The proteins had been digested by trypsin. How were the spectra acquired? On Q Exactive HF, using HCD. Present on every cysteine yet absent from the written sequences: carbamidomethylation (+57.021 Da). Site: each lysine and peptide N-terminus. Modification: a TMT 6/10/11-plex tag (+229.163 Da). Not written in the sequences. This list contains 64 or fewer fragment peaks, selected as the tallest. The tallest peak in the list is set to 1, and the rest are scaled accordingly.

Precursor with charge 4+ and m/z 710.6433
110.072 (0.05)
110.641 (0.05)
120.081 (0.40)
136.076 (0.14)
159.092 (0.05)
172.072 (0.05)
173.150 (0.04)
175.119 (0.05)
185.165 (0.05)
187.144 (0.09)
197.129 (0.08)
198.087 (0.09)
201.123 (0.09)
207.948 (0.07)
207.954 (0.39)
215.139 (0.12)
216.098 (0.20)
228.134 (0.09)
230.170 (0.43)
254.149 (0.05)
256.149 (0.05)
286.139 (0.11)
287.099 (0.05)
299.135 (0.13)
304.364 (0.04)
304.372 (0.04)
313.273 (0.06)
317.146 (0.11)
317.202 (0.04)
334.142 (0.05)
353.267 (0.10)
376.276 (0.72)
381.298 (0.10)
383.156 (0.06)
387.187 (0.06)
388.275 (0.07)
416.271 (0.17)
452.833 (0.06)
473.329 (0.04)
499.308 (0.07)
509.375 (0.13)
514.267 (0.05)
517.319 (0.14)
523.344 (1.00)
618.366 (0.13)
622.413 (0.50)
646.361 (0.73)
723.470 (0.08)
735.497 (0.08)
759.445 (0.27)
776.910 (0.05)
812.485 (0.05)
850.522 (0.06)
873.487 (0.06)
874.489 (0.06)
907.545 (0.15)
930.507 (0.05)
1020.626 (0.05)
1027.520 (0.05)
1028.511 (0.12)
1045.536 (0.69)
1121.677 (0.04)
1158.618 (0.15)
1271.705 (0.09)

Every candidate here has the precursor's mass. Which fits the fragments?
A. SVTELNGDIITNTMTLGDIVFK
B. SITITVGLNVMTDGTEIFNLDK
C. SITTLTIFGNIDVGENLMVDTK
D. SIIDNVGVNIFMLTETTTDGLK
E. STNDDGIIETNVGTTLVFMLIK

A. For the b and y ions, the match counts are 18 for A, 2 for B, 2 for C, 2 for D and 3 for E.

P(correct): 0.99
Marked peaks:
Imm-F	120.081
int. NG	172.072
int. IT-CO	187.144
int. IT-H2O	197.129
int. TN-H2O	198.087
int. VT	201.123
int. IT	215.139
int. TN	216.098
int. LN	228.134
whole tag	230.170
int. GDI	286.139
int. NGD	287.099
int. TNT-H2O	299.135
int. TNT	317.146
b_1+	317.202
int. TMT	334.142
y_1+	376.276
int. TLGD	387.187
a_2+	388.275
b_2+	416.271
b_3-H2O+	499.308
b_3+	517.319
y_2+	523.344
a_4+	618.366
y_3+	622.413
b_4+	646.361
y_4+	735.497
b_5+	759.445
y_5+	850.522
b_6+	873.487
b_6+ iso1	874.489
y_6+	907.545
b_7+	930.507
y_7+	1020.626
b_8-H2O+	1027.520
b_8-NH3+	1028.511
b_8+	1045.536
y_8+	1121.677
b_9+	1158.618
b_10+	1271.705